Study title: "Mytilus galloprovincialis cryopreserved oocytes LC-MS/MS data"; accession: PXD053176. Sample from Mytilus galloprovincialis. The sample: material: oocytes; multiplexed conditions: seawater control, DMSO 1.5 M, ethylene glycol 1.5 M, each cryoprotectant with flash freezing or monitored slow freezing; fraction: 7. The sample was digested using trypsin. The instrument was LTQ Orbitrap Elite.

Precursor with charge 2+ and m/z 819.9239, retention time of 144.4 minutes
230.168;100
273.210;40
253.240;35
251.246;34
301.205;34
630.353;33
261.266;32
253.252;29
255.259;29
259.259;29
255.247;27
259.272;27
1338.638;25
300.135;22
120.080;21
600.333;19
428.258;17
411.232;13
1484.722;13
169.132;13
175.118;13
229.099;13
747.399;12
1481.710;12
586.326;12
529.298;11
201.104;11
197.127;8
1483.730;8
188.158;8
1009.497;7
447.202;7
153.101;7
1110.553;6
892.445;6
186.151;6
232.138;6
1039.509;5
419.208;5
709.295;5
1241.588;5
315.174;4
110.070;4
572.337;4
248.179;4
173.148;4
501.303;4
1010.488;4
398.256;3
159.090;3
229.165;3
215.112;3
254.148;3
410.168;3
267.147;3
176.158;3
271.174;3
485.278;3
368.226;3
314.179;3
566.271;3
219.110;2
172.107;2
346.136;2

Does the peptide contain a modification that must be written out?
Yes. To be listed: a TMT 6/10/11-plex tag on the N-terminus.

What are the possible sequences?
#1 [+229.1629]-APMAFFDTTPVGR, probability 99%

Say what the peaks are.
175.118 (y1) | 232.138 (y2) | 428.258 (y4) | 630.353 (y6) | 892.445 (y8) | 1039.509 (y9) | 1241.588 (y11) | 1338.638 (y12) | 301.205 (b1) | 398.256 (b2) | 529.298 (b3) | 600.333 (b4) | 747.399 (b5) | 1009.497 (b7) | 215.112 (y2-NH3) | 314.179 (y3-NH3) | 411.232 (y4-NH3) | 273.210 (a1) | 501.303 (a3) | 572.337 (a4) | 254.148 (int(PVG)) | 300.135 (int(PMA)) | 410.168 (int(FFD)) | 447.202 (int(PMAF)) | 709.295 (int(PMAFFD)) | 120.080 (imm. F) | 230.168 (whole tag)